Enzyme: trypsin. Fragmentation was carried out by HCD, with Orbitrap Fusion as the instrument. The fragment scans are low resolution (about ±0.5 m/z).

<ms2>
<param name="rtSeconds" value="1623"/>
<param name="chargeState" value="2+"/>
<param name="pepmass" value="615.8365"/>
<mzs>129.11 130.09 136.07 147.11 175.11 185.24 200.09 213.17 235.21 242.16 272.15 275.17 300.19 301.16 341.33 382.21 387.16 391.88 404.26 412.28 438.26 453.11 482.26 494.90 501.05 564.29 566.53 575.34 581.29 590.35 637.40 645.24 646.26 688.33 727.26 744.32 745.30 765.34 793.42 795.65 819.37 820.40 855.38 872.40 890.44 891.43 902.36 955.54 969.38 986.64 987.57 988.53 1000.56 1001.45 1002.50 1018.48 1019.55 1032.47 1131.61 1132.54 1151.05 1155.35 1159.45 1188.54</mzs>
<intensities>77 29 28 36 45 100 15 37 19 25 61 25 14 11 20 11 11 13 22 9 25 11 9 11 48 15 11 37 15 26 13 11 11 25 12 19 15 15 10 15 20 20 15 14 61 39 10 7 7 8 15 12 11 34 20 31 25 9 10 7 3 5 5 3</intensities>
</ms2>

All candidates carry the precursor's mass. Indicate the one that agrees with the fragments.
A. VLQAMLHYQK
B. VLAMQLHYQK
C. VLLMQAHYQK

Result: A, VLQAMLHYQK.

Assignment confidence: 99%
Fragment matches:
| m/z | ion |
|---|---|
| 185.24 | a2+ |
| 129.11 | y1-H2O+ |
| 890.44 | y7+ |
| 891.43 | y7+ iso1 |
| 575.34 | y4+ |
| 213.17 | b2+ |
| 147.11 | y1+ |
| 1001.45 | y8-NH3+ |
| 1018.48 | y8+ |
| 136.07 | Y immonium |
| 1019.55 | y8+ iso1 |
| 688.33 | y5+ |
| 438.26 | y3+ |
| 275.17 | y2+ |
| 1002.50 | y8-NH3+ iso1 |
| 341.33 | b3+ |
| 819.37 | y6+ |
| 566.53 | y9++ |
| 1131.61 | y9+ |
| 793.42 | b7+ |
| 412.28 | b4+ |
| 1132.54 | y9+ iso1 |